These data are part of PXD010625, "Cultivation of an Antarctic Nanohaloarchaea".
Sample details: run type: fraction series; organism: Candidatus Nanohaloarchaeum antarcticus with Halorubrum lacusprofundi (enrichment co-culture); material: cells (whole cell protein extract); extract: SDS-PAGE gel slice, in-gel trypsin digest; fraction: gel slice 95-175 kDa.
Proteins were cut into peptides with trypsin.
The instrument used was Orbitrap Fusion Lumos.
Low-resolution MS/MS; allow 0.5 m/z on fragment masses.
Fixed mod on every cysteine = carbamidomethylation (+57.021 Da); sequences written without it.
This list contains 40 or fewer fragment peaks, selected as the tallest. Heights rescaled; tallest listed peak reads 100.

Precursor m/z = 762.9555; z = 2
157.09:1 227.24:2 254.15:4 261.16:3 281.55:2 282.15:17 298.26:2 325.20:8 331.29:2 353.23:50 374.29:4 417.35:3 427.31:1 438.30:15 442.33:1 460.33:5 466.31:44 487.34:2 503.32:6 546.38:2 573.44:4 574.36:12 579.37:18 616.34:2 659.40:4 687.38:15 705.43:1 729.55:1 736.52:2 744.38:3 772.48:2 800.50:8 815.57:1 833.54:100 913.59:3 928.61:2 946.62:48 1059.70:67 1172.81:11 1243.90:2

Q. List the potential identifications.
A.
1. [Gln->pyro-Glu]-QAVAILIPYIEALK (confident, 99%)

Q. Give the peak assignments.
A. y3 331.29, y4 460.33, y5 573.44, y6 736.52, y7 833.54, y7++ 417.35, y8 946.62, y9 1059.70, y10 1172.81, y11 1243.90, b3 282.15, b4 353.23, b5 466.31, b6 579.37, y4-H2O 442.33, y8-H2O 928.61, b8-NH3 772.48, a3 254.15, a4 325.20, a5 438.30

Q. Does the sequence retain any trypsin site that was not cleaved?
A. Zero.

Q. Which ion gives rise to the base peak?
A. The identity of the m/z 833.54 peak is y7: the last 7 residues (PYIEALK), charge 1+.

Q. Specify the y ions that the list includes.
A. y3, y4, y5, y6, y7, y8, y9, y10 and y11.